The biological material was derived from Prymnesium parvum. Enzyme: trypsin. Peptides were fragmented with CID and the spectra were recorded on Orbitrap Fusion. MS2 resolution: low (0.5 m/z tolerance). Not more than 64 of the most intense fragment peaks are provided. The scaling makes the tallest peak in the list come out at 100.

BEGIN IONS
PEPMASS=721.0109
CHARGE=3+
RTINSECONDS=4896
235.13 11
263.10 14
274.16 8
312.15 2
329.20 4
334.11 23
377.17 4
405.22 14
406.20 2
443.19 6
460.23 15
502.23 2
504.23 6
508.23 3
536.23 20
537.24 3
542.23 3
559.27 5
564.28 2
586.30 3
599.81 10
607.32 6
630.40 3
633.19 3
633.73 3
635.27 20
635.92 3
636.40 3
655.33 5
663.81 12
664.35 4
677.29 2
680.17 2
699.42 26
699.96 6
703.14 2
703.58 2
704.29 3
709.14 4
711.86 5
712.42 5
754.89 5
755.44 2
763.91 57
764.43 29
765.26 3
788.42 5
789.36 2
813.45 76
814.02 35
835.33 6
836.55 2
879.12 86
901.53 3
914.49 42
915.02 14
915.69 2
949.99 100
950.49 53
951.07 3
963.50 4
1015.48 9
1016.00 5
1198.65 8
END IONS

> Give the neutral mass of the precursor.
A neutral mass of 2160.011 Da follows from (m/z − 1.00728) × 3.

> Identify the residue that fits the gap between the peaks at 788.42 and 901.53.
Subtraction gives 113.11, which matches the residue mass of leucine or isoleucine (L/I) (113.08).

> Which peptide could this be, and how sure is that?
MMAAMVEAQPSLIGTTHGGMK
Conf.: 99%

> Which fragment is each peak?
  949.99 y19^2
  879.12 y17^2
  813.45 y16^2
  763.91 y15^2
  699.42 y14^2
  334.11 b3
  635.27 b6
  536.23 b5
  263.10 b2
  405.22 b4
  663.81 y13^2
  235.13 a2
  599.81 y12^2
  1015.48 y20^2
  1198.65 y12
  607.32 a6
  835.33 b8
  788.42 y8
  754.89 y15-18^2
  963.50 b9
  377.17 a4
  901.53 y9
  630.40 y6
  537.24 b5 13C
  406.20 b4 13C
  789.36 y8 13C